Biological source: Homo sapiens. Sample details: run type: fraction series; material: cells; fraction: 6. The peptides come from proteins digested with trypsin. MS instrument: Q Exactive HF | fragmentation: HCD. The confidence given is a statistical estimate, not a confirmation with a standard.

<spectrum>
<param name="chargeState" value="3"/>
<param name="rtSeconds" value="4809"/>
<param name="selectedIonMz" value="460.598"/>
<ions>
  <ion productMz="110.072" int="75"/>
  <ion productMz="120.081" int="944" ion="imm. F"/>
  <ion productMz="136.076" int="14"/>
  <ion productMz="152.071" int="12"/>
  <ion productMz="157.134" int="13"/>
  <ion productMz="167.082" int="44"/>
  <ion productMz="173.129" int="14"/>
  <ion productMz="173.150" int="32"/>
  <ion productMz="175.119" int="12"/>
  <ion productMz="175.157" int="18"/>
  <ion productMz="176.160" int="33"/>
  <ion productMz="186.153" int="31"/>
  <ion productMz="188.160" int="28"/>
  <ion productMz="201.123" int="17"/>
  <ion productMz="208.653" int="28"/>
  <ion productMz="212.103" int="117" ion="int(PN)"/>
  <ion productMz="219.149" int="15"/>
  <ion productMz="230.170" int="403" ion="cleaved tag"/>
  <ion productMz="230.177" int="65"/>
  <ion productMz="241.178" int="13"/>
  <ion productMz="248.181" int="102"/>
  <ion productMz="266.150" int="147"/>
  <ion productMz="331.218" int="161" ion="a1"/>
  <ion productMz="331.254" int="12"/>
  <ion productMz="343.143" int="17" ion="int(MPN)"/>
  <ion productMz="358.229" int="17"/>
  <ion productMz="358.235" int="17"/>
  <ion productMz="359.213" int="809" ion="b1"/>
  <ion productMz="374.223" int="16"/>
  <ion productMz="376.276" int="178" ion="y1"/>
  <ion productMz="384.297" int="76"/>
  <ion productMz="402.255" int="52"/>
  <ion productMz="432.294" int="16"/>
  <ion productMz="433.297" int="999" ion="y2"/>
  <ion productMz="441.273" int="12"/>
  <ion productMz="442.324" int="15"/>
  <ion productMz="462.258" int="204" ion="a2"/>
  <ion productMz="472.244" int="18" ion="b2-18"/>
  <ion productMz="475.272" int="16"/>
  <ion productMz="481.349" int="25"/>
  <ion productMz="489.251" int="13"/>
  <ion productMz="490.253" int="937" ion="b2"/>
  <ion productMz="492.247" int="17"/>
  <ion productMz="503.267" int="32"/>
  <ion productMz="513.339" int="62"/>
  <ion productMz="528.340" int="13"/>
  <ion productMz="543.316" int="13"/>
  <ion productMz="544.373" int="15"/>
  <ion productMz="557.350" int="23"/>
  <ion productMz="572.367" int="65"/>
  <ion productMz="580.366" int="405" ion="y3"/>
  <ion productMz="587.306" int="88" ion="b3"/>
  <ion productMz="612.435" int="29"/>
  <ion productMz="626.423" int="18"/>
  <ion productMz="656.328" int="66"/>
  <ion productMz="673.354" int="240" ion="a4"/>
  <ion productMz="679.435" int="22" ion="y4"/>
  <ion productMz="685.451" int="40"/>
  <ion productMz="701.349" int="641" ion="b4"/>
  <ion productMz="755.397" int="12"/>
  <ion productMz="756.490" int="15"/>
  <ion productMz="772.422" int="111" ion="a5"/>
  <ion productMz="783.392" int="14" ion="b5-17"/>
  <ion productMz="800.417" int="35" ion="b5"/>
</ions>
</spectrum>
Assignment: (+229.16)-EMPNVFGK(+229.16), probability 0.99
PTMs: a TMT 6/10/11-plex tag on the N-terminus and a TMT 6/10/11-plex tag on K8; Formula: C57[13C]8H104N12[15N]2O16S; Calculated monoisotopic mass: 1378.7685 Da; Backbone bonds with an ion: 7 of 7; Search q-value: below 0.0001; Protein: EH domain-containing protein 1 (EHD1, Q9H4M9); Residues: 317-324; Taxon: Homo sapiens; Measured neutral mass: 1378.772 Da